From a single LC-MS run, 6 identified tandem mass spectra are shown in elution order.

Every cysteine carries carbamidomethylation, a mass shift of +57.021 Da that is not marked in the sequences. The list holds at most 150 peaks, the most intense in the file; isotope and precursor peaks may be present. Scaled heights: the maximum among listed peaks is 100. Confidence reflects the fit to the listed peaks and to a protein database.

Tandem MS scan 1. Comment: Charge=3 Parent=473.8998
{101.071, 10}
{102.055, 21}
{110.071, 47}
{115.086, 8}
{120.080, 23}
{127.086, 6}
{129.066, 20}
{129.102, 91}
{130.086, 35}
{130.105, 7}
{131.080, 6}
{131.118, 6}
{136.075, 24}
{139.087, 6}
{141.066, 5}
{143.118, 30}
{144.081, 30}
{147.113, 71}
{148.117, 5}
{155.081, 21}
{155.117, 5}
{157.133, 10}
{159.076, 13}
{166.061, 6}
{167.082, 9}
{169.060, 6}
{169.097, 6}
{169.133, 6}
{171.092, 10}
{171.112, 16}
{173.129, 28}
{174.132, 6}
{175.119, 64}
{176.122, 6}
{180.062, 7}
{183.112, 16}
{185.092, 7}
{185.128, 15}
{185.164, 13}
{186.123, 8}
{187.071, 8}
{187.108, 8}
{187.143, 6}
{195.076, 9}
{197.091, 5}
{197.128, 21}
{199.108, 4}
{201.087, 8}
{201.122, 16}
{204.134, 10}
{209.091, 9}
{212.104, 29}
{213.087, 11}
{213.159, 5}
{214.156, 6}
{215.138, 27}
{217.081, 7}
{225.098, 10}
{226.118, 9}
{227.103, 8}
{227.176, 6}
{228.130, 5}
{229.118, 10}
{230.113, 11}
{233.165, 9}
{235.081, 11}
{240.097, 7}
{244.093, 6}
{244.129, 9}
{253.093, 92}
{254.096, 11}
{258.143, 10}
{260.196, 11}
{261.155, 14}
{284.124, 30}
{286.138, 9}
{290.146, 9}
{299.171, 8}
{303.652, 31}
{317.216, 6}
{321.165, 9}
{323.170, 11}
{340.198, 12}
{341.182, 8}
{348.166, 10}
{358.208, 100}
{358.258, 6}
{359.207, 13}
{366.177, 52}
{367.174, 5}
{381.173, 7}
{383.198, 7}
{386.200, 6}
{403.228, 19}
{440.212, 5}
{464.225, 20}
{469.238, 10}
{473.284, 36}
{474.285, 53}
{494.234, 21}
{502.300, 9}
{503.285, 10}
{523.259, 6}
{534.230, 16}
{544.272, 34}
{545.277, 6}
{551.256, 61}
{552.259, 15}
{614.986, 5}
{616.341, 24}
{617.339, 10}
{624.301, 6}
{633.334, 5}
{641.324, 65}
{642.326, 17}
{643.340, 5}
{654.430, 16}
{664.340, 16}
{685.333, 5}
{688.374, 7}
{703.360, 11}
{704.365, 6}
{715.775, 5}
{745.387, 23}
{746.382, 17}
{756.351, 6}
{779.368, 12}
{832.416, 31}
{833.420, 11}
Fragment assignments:
ion	m/z
y1	147.11
y2	261.16
y2 2+	131.08
y3	358.21
y4 2+	244.13
y5	544.27
y6	641.32
y6 2+	321.17
y7	756.35
b2	253.09
b3	366.18
b4	494.23
b5	551.26
b6	664.34
b7	779.37
y1-H2O	129.10
y1-NH3	130.09
y3-H2O	340.20
y3-NH3	341.18
y3-NH3 2+	171.09
y4-H2O	469.24
y6-NH3	624.30
b2-H2O	235.08
b3-H2O	348.17
b5-NH3	534.23
a2	225.10
a5	523.26
internal PGE	284.12
internal GLD	286.14
internal LQG	299.17
internal PGEP	381.17
immonium Q	101.07
immonium E	102.06
immonium H	110.07
y1-H2O 13C	130.11
y1 13C	148.12
b2 13C	254.10
y5 13C	545.28
b5 13C	552.26
y6 13C	642.33
Suggested sequence: DHLQGLDPGEPNK (confidence 99%)
Molecular formula: C60H94N18O22
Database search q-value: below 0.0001
Observed mass: 1418.678 Da
Order taken from the database: D1-H2

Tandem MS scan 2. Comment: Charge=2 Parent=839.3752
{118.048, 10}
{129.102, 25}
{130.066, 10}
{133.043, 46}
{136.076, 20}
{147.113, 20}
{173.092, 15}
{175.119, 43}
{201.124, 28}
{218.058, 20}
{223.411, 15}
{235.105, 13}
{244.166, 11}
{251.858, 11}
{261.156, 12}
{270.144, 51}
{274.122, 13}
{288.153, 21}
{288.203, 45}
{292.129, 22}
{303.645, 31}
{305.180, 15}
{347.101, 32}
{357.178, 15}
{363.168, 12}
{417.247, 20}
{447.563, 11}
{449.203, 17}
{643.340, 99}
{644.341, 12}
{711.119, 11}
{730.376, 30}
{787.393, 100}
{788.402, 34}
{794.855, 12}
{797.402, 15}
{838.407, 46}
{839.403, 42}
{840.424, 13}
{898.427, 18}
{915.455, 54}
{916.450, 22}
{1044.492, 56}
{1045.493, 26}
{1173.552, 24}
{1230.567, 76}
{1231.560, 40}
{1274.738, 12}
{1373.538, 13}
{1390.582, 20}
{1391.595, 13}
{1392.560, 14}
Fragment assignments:
ion	m/z
y1	175.12
y2	288.20
y3	417.25
y5	643.34
y6	730.38
y7	787.39
y8	915.46
y9	1044.49
y10	1173.55
y11	1230.57
y12	1390.58
b3	288.15
y8-NH3	898.43
b3-H2O	270.14
b13-NH3	1373.54
internal SL	201.12
internal CG	218.06
internal LC	274.12
internal CGE	347.10
immonium C(cam)	133.04
y5 13C	644.34
y7 13C	788.40
y9 13C	1045.49
y11 13C	1231.56
y12 13C	1391.60
Suggested sequence: SSLCGEEQGSPEELR (confidence 99%)
Molecular formula: C66H108N20O29S
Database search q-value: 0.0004
Observed mass: 1676.736 Da
Order taken from the database: S1-L3, P11-E12

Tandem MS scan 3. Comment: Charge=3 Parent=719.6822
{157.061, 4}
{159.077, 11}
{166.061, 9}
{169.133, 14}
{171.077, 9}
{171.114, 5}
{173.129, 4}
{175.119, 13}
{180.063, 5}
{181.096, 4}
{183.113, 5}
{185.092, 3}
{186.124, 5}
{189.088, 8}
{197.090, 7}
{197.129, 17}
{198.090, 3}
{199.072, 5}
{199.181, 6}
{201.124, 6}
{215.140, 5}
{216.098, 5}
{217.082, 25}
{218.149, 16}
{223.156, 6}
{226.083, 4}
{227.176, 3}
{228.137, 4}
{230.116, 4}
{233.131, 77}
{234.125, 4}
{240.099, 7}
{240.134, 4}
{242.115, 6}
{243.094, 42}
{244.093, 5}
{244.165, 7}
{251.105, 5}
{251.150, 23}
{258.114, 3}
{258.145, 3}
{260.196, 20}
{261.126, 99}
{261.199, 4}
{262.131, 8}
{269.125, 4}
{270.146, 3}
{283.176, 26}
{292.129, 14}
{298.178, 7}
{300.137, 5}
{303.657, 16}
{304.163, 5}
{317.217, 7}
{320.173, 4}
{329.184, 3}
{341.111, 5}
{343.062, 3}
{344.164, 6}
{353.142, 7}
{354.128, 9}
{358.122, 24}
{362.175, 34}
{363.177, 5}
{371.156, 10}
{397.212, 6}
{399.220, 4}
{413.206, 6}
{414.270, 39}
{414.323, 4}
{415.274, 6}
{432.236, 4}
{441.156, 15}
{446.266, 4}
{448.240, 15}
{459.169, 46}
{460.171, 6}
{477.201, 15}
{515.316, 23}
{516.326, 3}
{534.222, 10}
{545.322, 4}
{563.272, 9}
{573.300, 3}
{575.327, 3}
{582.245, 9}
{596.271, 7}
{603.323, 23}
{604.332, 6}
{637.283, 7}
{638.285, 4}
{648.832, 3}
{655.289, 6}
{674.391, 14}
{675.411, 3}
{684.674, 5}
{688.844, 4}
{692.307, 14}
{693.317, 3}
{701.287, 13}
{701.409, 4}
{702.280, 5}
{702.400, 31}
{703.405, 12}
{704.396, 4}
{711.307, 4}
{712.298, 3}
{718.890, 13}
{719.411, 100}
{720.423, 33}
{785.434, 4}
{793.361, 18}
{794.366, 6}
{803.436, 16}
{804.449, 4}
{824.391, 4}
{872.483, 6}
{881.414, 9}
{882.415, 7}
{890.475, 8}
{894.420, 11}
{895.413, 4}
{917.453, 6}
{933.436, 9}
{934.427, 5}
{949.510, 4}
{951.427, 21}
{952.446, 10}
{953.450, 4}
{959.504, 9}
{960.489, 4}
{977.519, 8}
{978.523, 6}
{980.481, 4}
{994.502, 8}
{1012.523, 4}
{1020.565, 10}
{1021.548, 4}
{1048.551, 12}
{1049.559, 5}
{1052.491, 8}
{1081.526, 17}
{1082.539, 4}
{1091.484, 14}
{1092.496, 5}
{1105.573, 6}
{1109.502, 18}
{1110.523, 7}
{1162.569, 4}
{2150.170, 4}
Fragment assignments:
ion	m/z
y2	218.15
y4	448.24
y5	563.27
y6	692.31
y7	793.36
y8	894.42
y9	951.43
y10	1052.49
y11	1109.50
b5	603.32
b6	702.40
b7	803.44
b8	890.48
b9	977.52
b10	1048.55
b11	1105.57
y2-NH3	201.12
y3-H2O	329.18
y9-H2O	933.44
y11-H2O	1091.48
b2-NH3	269.13
b7-H2O	785.43
b8-H2O	872.48
b9-H2O	959.50
b9-NH3	960.49
a9	949.51
internal SAG-H2O	198.09
internal SAG	216.10
internal AGT	230.12
b5 13C	604.33
b6 13C	703.41
y7 13C	794.37
b9 13C	978.52
b10 13C	1049.56
y11-H2O 13C	1092.50
Suggested sequence: ERFGIVTSSAGTGTTEDTEAK (confidence 99%)
Molecular formula: C89H145N25O37
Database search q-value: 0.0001
Observed mass: 2156.025 Da
Order taken from the database: E1-I5, T18-E19, A20-K21

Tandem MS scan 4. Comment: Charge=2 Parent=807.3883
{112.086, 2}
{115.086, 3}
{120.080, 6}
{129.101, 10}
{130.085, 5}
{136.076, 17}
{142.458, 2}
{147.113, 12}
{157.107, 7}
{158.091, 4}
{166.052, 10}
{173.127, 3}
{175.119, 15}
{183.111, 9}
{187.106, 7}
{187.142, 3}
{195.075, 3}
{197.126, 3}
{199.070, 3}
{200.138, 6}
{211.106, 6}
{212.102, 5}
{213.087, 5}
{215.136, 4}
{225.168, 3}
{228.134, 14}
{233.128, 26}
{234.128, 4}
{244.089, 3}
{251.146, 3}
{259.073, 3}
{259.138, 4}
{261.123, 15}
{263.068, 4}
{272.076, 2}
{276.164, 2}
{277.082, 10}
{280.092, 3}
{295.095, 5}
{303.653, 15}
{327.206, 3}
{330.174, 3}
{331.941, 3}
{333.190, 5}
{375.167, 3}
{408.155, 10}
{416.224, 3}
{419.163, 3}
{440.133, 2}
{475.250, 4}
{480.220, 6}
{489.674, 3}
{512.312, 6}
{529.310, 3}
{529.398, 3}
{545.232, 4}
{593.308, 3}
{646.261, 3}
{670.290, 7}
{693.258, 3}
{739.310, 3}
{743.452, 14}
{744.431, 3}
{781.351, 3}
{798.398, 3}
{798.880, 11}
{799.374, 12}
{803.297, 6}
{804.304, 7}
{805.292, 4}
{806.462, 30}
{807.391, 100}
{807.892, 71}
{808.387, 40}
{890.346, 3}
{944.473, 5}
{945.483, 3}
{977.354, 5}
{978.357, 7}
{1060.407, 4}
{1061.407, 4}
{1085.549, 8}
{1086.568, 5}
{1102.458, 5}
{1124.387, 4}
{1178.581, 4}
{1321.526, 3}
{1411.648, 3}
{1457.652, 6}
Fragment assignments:
ion	m/z
y1	175.12
y2	276.16
y5	670.29
y9	1102.46
y12	1457.65
b4	512.31
b8	944.47
b10	1178.58
y1-H2O	157.11
y1-NH3	158.09
y2-NH3	259.14
y3-NH3	419.16
precursor-H2O 2+	798.40
precursor-NH3 2+	798.88
immonium R-NH3	112.09
immonium Y	136.08
precursor-NH3 2+ 13C	799.37
b8 13C	945.48
Suggested sequence: RLIEMTAEYACTR (confidence 99%)
Molecular formula: C67H112N20O22S2
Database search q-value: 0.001
Observed mass: 1612.762 Da
Order taken from the database: L2-E4, M5-E8, Y9-A10

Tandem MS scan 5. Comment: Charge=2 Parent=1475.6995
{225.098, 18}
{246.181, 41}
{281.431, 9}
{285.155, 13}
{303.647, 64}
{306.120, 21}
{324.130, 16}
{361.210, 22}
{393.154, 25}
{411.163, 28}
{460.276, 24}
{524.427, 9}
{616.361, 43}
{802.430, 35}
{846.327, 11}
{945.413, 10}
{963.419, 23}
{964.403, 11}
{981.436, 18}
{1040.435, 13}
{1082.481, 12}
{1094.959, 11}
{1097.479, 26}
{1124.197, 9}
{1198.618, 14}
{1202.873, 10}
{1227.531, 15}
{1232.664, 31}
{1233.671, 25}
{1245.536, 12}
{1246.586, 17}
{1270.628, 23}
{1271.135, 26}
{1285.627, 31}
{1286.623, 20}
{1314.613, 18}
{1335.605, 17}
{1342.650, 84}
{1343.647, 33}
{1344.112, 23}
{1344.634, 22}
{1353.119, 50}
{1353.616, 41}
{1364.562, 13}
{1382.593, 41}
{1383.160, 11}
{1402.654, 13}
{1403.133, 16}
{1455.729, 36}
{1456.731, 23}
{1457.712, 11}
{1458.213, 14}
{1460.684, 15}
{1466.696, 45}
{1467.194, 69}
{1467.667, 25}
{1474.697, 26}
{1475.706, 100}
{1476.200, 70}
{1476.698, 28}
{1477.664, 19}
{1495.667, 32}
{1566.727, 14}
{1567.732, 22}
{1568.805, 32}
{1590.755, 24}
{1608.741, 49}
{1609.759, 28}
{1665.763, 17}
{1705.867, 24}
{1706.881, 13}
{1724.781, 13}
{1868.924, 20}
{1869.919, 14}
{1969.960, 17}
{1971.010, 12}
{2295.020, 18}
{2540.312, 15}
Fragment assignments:
ion	m/z
y2	246.18
y3	361.21
y4	460.28
y6	616.36
y8	802.43
y12	1285.63
y13	1342.65
y14	1455.73
y15	1568.81
y16	1705.87
y17	1868.92
y18	1969.96
y24 2+	1270.63
b3	324.13
b4	411.16
b10	981.44
b11	1082.48
b12	1245.54
b13	1382.59
b14	1495.67
b15	1608.74
b16	1665.76
b26 2+	1353.12
b27 2+	1402.65
b3-H2O	306.12
b4-H2O	393.15
b10-H2O	963.42
b12-H2O	1227.53
b13-H2O	1364.56
b14-H2O	1477.66
b15-H2O	1590.76
b26-H2O 2+	1344.11
precursor-H2O 2+	1466.70
precursor 2+	1475.71
internal HS	225.10
y24 2+ 13C	1271.14
y12 13C	1286.62
y13 13C	1343.65
b26 2+ 13C	1353.62
y14 13C	1456.73
precursor-H2O 2+ 13C	1467.19
precursor 2+ 13C	1476.20
precursor 2+ 13C2	1476.70
y16 13C	1706.88
y17 13C	1869.92
Suggested sequence: EGHSPEGSTVTYHLLGPQEEGEGVVDVK (confidence 99%)
Molecular formula: C127H196N34O47
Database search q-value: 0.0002
Observed mass: 2949.384 Da
Order taken from the database: E1-H3, P5-V10, P17-E20, G21-E22, G23-V24

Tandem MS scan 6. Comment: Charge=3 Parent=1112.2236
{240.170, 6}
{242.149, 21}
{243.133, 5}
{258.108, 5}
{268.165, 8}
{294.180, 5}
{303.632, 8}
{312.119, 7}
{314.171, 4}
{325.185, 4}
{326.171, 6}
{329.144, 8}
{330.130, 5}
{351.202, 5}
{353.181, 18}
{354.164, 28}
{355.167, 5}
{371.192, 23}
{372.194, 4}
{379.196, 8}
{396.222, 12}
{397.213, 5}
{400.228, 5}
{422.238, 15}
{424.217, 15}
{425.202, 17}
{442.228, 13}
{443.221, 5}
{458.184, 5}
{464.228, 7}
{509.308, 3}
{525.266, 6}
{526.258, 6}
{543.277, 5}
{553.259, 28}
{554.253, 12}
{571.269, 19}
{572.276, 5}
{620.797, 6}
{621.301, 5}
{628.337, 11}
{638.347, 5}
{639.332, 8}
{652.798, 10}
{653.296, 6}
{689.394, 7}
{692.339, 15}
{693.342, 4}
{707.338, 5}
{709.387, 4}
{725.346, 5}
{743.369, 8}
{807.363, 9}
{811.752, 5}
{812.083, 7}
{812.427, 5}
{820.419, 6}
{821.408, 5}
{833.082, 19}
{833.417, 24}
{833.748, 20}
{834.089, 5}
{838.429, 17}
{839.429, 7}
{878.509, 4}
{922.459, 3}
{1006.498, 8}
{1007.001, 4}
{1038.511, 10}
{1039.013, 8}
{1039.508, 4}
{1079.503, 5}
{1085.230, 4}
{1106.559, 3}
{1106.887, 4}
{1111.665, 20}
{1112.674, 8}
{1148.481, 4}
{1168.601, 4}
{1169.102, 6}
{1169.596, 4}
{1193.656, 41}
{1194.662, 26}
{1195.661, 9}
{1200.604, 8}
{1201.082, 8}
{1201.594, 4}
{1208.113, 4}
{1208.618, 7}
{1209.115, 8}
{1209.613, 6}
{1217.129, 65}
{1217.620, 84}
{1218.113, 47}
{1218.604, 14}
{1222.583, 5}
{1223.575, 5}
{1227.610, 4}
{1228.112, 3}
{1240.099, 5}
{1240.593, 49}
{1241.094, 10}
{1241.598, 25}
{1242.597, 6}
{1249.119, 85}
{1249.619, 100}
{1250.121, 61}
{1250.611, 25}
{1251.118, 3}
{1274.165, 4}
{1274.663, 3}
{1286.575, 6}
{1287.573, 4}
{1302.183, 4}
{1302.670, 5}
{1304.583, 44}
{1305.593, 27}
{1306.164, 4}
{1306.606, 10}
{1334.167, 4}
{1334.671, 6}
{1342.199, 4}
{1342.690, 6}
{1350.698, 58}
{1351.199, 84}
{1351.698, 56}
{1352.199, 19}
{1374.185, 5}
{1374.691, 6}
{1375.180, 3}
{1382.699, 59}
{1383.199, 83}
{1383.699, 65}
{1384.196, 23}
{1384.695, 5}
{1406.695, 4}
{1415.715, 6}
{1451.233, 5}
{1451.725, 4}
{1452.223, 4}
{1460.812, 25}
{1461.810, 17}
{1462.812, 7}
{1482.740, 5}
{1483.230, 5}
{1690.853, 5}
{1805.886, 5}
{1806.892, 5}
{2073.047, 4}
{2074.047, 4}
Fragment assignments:
ion	m/z
y4	464.23
y6	692.34
y7	807.36
y11	1304.58
y11 2+	652.80
y18 2+	1038.51
y21 2+	1200.60
y22 2+	1249.12
y24 2+	1334.17
y25 2+	1382.70
y27 2+	1482.74
b2	242.15
b3	371.19
b4	442.23
b5	571.27
b7	725.35
b8	838.43
y4-CH4SO	400.23
y6-CH4SO	628.34
y7-CH4SO	743.37
y11-CH4SO	1240.59
y11-H2O	1286.58
y11-CH4SO 2+	620.80
y21-CH4SO 2+	1168.60
y22-CH4SO 2+	1217.13
y24-CH4SO 2+	1302.18
y25-CH4SO 2+	1350.70
b3-H2O	353.18
b3-NH3	354.16
b4-H2O	424.22
b4-NH3	425.20
b5-H2O	553.26
b7-H2O	707.34
b8-H2O	820.42
b8-NH3	821.41
a5	543.28
internal LE	243.13
internal PGL	268.17
internal PPV	294.18
internal EAE-H2O	312.12
internal LEA	314.17
internal PVQ	325.19
internal EAE	330.13
internal PPVQ	422.24
b3-NH3 13C	355.17
b3 13C	372.19
b5 13C	572.28
y11-CH4SO 2+ 13C	621.30
y11 2+ 13C	653.30
y6 13C	693.34
b8 13C	839.43
y18 2+ 13C	1039.01
y18 2+ 13C2	1039.51
y21-CH4SO 2+ 13C	1169.10
y21-CH4SO 2+ 13C2	1169.60
y11-CH4SO 13C	1241.60
y11-CH4SO 13C2	1242.60
y22 2+ 13C	1249.62
y22 2+ 13C2	1250.12
y11-H2O 13C	1287.57
y11 13C	1305.59
y11 13C2	1306.61
y24 2+ 13C	1334.67
y25-CH4SO 2+ 13C	1351.20
y25-CH4SO 2+ 13C2	1351.70
y25-CH4SO 2+ 13C3	1352.20
y25 2+ 13C	1383.20
y25 2+ 13C2	1383.70
y25 2+ 13C3	1384.20
y27 2+ 13C	1483.23
Suggested sequence: QLEAEPGLPPVQPVFITVDPERDDVEAM(ox)AR (confidence 90%)
Molecular formula: C146H232N38O49S
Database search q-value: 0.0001
Observed mass: 3333.649 Da
Order taken from the database: Q1-L2, P10-Q12, P13-D19, P20-D23, V25-E26, A27-R30

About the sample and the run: Species in the dataset: Caenorhabditis elegans and Homo sapiens. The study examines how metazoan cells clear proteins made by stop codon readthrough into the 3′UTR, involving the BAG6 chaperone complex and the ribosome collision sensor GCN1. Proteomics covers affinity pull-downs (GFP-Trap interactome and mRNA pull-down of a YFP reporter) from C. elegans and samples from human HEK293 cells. Digest: trypsin. Instrument and fragmentation method: Q Exactive HF, HCD.